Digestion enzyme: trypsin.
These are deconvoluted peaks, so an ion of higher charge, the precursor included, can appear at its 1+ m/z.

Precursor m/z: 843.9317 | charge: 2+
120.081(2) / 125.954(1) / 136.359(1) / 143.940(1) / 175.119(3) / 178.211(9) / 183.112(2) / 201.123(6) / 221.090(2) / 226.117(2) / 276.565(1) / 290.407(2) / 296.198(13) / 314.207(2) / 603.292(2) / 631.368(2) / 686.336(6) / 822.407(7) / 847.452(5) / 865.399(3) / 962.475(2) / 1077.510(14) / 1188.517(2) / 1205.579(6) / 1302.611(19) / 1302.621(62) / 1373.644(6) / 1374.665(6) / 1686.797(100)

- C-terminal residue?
  Arginine (R)

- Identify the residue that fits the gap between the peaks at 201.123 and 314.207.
  For a gap of 113.084, the match is leucine or isoleucine (L/I), with residue mass 113.084.

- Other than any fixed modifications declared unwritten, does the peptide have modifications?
  No modification to report.

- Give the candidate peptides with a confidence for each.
    VTIAPQDDSETLLER (firm)

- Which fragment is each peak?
  y1 +R = 175.119, y5 = 631.368, y7 +SE = 847.452, y8 +D = 962.475, y9 +D = 1077.510, y10 +Q = 1205.579, y10++ = 603.292, y11 +P = 1302.621, y12 +A = 1373.644, b2 +VT = 201.123, b3 +I = 314.207, y10-NH3 = 1188.517, b2-H2O = 183.112, b3-H2O = 296.198, b8-H2O = 822.407, int PQ = 226.117

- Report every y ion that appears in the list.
  y1, y5, y7, y8, y9, y10, y11 and y12.

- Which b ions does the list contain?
  b2 and b3.

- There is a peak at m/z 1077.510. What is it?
  Identity of m/z 1077.510: y9 - the last 9 residues (DDSETLLER), charge 1+.